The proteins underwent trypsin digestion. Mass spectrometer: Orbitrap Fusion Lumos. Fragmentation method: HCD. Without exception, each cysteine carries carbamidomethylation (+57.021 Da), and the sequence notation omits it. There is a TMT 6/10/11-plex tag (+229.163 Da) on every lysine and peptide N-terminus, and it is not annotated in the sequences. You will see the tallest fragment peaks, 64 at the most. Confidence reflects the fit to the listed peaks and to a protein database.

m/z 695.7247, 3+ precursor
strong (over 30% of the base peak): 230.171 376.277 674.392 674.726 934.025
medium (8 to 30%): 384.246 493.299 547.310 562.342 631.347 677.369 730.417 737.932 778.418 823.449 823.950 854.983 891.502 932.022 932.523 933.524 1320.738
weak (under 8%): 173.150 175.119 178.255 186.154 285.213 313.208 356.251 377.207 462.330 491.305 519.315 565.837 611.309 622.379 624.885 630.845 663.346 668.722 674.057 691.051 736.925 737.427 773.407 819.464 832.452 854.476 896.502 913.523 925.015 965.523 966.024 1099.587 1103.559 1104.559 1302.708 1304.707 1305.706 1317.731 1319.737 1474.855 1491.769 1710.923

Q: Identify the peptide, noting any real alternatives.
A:
#1 M[Oxidation]AYPEKLTDADK (0.99)

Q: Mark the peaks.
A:
m/z 674.726: p-CH4SO+++ M+1
m/z 674.392: p-CH4SO+++
m/z 230.171: cleaved tag
m/z 376.277: y1+
m/z 562.342: y3+
m/z 737.932: y9++
m/z 547.310: b3-CH4SO+
m/z 384.246: b2-CH4SO+
m/z 778.418: y5+
m/z 854.983: y11++
m/z 677.369: y4+
m/z 891.502: y6+
m/z 773.407: b5-CH4SO+
m/z 624.885: y7++
m/z 819.464: y10++
m/z 377.207: b1+
m/z 491.305: y2+
m/z 611.309: b3+
m/z 1474.855: y9+

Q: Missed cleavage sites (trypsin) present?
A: 1 altogether: after K6.

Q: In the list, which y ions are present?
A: y1, y2, y3, y4, y5, y6, y7, y9, y10 and y11.

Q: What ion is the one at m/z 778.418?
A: Assignment for m/z 778.418: y5+, i.e. the last 5 residues (TDADK), charge 1+.

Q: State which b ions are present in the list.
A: b1 and b3.